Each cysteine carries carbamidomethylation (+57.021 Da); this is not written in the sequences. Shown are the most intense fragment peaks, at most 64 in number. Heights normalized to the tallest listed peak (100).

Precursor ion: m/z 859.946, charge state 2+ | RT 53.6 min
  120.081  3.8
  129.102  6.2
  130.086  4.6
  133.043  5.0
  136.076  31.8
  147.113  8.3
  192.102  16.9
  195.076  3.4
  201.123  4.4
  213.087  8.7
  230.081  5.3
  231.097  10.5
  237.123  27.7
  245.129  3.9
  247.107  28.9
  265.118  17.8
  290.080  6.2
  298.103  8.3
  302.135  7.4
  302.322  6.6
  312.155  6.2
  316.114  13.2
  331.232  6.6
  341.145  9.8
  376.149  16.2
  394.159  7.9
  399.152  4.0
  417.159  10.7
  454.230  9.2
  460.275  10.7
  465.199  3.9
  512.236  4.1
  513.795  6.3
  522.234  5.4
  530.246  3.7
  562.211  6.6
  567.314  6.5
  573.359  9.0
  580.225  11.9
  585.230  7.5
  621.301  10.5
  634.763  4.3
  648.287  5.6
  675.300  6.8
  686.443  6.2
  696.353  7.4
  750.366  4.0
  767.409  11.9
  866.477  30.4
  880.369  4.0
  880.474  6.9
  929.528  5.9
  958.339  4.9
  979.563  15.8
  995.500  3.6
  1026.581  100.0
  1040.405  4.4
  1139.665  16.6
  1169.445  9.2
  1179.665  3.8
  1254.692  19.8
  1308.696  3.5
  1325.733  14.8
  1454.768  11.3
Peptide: YTEADLPNELLEAIK (99%)
PTMs: none; Precursor neutral mass: 1717.877 Da
Labelled peaks: 129.102 = y1-18, 130.086 = y1-17, 136.076 = Y immonium, 147.113 = y1, 213.087 = TE-18 internal, 231.097 = TE internal, 237.123 = a2, 247.107 = b2-18, 265.118 = b2, 298.103 = EAD-18 internal, 302.135 = TEA internal, 316.114 = EAD internal, 331.232 = y3, 341.145 = PNE internal, 376.149 = b3-18, 394.159 = b3, 417.159 = TEAD internal, 454.230 = LPNE internal, 460.275 = y4, 465.199 = b4, 513.795 = y9^2, 562.211 = b5-18, 567.314 = PNELL internal, 573.359 = y5, 580.225 = b5, 675.300 = b6-18, 686.443 = y6, 696.353 = PNELLE internal, 929.528 = y8, 1026.581 = y9, 1139.665 = y10, 1254.692 = y11, 1308.696 = y12-17, 1325.733 = y12, 1454.768 = y13
Probable co-eluting peptide: NPHSDSELCEVETVLPFYNVVK, charge 3, m/z 859.42; its peaks: 866.477 = y7, 979.563 = y8, 1040.405 = b9, 1169.445 = b10

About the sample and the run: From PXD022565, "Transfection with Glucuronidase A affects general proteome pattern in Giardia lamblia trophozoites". Derived from Giardia duodenalis assemblage B. Conditions of this sample: strain: WBC6; material: trophozoites; genotype: wild type (untransfected); medium: modified TYI-S-33. The proteins underwent trypsin digestion. Measured on Q Exactive HF (HCD).